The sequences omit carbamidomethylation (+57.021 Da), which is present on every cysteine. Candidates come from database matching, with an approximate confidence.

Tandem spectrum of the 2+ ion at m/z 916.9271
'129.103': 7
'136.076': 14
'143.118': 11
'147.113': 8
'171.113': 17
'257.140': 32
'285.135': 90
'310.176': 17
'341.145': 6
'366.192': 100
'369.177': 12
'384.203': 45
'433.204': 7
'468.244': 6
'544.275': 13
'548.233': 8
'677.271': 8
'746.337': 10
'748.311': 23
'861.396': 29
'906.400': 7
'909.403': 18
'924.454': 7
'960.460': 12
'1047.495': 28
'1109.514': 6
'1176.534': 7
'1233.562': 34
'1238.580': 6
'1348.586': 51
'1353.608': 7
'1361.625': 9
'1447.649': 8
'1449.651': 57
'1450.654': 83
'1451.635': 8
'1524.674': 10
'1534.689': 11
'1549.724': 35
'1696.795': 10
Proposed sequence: HFVPDQTVYSDAYYK
Confidence: secure, 99%
Modified residues: none | Formula: C86H117N19O26 | Intensity explained: 58% | Source protein: FAS1 domain-containing protein (SMACR_01367, A0A8S8ZUV7) | Protein's organism: Sordaria macrospora | Precursor neutral mass: 1831.840 Da | Specificity: one end was not made by the enzyme | Residues whose order the peaks leave open: H1-F2, P4-Q6, T7-V8, S10-D11, A12-Y13
Peak identities:
y1-H2O	129.103
imm. Y	136.076
y1	147.113
a2	257.140
b2	285.135
y2	310.176
int PDQ	341.145
b3-H2O	366.192
b3	384.203
y4	544.275
y6	746.337
y7	909.403
b8	924.454
y9	1109.514
y12	1449.651
y12 13C	1450.654

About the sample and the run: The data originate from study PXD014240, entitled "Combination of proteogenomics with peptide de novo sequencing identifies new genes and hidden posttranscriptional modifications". Sample species: Sordaria macrospora. Experimental condition: strain: R19027 (wild type); genotype: wild type; genome: PRJNA391581; material: mycelium; time: 7 days; medium: BMM liquid medium; method: trypsin digestion, pH 8. Enzyme: trypsin.